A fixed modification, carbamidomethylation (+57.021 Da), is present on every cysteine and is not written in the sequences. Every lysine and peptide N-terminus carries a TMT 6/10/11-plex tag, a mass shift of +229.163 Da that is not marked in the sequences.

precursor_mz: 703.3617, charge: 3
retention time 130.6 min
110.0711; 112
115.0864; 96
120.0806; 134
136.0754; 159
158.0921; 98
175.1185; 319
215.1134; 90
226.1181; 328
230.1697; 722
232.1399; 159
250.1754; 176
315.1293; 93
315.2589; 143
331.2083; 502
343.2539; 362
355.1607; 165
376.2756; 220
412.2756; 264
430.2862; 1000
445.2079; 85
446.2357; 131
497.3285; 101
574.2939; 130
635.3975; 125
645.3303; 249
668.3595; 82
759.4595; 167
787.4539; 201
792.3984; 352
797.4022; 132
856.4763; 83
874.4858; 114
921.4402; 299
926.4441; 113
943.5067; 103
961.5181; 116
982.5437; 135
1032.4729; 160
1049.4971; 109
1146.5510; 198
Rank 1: LSPPYSSPQEFAQDVGR with an M+1 precursor - probable
Mods: only the fixed ones; Molecular formula: C91[13C]4H144N23[15N]O30; Calculated mass: 2106.0585 Da; Share of listed intensity explained: 84%; Bonds covered: 14 of 16
Peak assignments:
120.0806	imm. F
136.0754	imm. Y
158.0921	y1-NH3
175.1185	y1
215.1134	y2-NH3
226.1181	int(PQ)
230.1697	tag ion
232.1399	y2
315.1293	int(AQD)
315.2589	a1
331.2083	y3
343.2539	b1
355.1607	int(PQE)
412.2756	b2-H2O
430.2862	b2
445.2079	int(SPPY)
446.2357	y4
574.2939	y5
645.3303	y6
759.4595	a5
787.4539	b5
792.3984	y7
856.4763	b6-H2O
874.4858	b6
921.4402	y8
943.5067	b7-H2O
961.5181	b7
1032.4729	y9-NH3
1049.4971	y9
1146.5510	y10

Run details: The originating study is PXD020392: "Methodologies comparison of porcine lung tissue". Material from Sus scrofa domesticus was analysed. Sample conditions: material: lung tissue; tmt mix: control and hydrogen sulfide inhalation lung samples; fraction: fraction 4. Protein cleavage by trypsin. Fragmentation by HCD; spectra measured on Orbitrap Fusion Lumos.